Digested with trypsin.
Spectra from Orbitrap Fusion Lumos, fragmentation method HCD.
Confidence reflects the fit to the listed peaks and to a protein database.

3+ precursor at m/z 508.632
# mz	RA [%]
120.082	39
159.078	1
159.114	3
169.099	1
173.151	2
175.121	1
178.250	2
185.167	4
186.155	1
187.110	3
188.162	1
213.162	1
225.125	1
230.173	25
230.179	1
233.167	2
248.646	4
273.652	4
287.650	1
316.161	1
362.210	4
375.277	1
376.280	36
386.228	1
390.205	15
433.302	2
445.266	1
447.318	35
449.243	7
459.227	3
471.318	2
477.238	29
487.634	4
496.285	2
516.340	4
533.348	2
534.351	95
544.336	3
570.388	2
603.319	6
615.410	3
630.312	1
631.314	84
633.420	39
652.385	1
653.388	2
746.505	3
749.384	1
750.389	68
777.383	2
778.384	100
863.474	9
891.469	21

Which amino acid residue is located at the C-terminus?
Lysine (K)

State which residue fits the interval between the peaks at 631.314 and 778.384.
The spacing of 147.070 matches phenylalanine (F), whose residue mass is 147.068.

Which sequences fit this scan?
[+229.1629]-C[+57.0215]SPGFIVSAK[+229.1629]
Chance of being right: 99%

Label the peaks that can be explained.
376.280 y1; 447.318 y2; 534.351 y3; 633.420 y4; 746.505 y5; 390.205 b1; 477.238 b2; 631.314 b4; 778.384 b5; 891.469 b6; 516.340 y3-H2O; 615.410 y4-H2O; 459.227 b2-H2O; 362.210 a1; 449.243 a2; 603.319 a4; 750.389 a5; 863.474 a6; 159.078 internal SA; 159.114 internal VS-CO; 169.099 internal VS-H2O; 185.167 internal IV-CO; 187.110 internal VS; 213.162 internal IV; 120.082 F immonium; 230.173 whole tag

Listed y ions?
y1, y2, y3, y4 and y5.

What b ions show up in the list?
b1, b2, b4, b5 and b6.

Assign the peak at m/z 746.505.
At m/z 746.505 the ion is y5, which denotes the last 5 residues (IVSAK), charge 1+.

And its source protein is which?
Aldehyde oxidase and xanthine dehydrogenase molybdopterin binding (Dhaf_3146, B8G1B6), residues 103 to 112.